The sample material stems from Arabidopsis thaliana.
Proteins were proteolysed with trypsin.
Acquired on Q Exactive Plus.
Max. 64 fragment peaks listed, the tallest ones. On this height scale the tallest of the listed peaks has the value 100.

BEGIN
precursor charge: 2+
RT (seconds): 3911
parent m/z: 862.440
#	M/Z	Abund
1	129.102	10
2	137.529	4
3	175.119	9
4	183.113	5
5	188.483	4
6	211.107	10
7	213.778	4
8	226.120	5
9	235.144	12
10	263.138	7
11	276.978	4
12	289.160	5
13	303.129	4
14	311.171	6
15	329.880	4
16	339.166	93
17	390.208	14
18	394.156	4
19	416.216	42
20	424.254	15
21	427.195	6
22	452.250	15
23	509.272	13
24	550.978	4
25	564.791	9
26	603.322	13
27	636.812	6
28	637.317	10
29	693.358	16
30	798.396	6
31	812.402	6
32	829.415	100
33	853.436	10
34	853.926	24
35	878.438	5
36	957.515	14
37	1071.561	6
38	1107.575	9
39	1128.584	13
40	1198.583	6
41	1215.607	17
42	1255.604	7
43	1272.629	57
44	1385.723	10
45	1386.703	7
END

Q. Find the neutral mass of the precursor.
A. 1722.865 Da. Working: subtract the proton mass 1.00728 from the m/z, then multiply by 2.

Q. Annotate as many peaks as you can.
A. y1 = 175.119; a2 = 183.113; b2 = 211.107; y2 = 289.160; a3 = 311.171; b3 = 339.166; y3 = 390.208; a4 = 424.254; b4 = 452.250; b5 = 509.272; y10^2 = 564.791; y5 = 603.322; y12^2 = 636.812; y12^2 M+1 = 637.317; y13^2 = 693.358; y7-NH3 = 812.402; y7 = 829.415; precursor-H2O^2 = 853.436; precursor-NH3^2 = 853.926; b9-NH3 = 878.438; y8 = 957.515; y9 = 1071.561; y10 = 1128.584; y11-NH3 = 1198.583; y11 = 1215.607; y12-NH3 = 1255.604; y12 = 1272.629; y13 = 1385.723

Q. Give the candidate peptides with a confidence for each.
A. (pyro)-QVQIGSGNKPENVTNR - 0.99

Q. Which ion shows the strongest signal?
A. At m/z 829.415 the ion is y7, which denotes the last 7 residues (PENVTNR), charge 1+.

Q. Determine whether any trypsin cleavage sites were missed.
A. There are none.